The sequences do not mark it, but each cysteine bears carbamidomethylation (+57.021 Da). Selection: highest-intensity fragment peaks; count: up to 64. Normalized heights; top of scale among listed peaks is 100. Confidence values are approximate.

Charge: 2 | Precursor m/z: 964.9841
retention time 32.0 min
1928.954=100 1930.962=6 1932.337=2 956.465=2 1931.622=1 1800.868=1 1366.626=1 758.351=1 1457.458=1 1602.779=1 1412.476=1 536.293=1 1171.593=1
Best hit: KADKAEDFFVNQFQNK, toss-up
Neutral mass: 1927.954 Da
Fragment matches: 536.293 y4 | 956.465 parent-NH3 2+ | 1171.593 y9 | 1800.868 y15 | 1928.954 parent

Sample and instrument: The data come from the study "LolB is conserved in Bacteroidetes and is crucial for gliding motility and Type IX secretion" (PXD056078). organism=Flavobacterium johnsoniae. The protein sample was treated with trypsin for digestion. Acquisition was done on timsTOF Pro.